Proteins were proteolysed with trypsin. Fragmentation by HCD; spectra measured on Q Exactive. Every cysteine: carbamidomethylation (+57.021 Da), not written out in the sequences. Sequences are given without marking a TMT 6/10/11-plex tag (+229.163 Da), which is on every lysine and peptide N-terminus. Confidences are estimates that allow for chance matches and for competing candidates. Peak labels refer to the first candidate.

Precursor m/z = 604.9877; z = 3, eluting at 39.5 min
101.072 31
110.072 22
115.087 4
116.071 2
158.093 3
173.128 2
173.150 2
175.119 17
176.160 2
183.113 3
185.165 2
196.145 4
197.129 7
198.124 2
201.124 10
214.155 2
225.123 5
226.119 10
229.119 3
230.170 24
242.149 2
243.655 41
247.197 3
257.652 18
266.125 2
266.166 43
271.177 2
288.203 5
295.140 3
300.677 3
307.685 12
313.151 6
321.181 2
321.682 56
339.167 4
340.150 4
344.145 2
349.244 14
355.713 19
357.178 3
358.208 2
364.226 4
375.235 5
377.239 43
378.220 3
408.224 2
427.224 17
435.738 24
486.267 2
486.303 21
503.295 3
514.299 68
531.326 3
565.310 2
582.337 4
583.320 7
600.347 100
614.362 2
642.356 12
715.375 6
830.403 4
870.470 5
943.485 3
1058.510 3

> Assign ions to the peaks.
y(1) at 175.12; y(2) at 288.20; y(3) at 375.24; y(4) at 503.30; y(5) at 600.35; y(5)++ at 300.68; y(6) at 715.38; y(7) at 830.40; y(8) at 943.49; y(9) at 1058.51; b(1) at 377.24; b(2) at 514.30; b(2)++ at 257.65; b(3) at 642.36; b(3)++ at 321.68; b(4)++ at 378.22; b(5) at 870.47; b(5)++ at 435.74; y(1)-NH3 at 158.09; y(2)-NH3 at 271.18; y(3)-NH3 at 358.21; y(4)-NH3 at 486.27; y(5)-H2O at 582.34; y(5)-NH3 at 583.32; b(5)-NH3++ at 427.22; a(1) at 349.24; a(2) at 486.30; a(3) at 614.36; int(SI-CO) at 173.13; int(SI-H2O) at 183.11; int(PQ-CO) at 198.12; int(SI) at 201.12; int(QL-CO) at 214.16; int(PQ) at 226.12; int(LD) at 229.12; int(QL) at 242.15; int(HQ) at 266.13; int(PQS-H2O) at 295.14; int(PQS) at 313.15; int(DID) at 344.15; int(QLD) at 357.18; imm. Q at 101.07; imm. H at 110.07; whole tag at 230.17

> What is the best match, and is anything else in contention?
FHQLDIDDPQSIR
P(correct): 99%

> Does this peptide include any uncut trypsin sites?
None were missed.

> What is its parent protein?
Carbonyl reductase [NADPH] 3 (Cbr3, Q8K354), residues 59 to 71.

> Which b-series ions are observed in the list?
b1, b2, b3, b4 and b5.

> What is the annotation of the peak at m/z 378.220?
The identity of the m/z 378.220 peak is b(4)++: the first 4 residues (FHQL), charge 2+.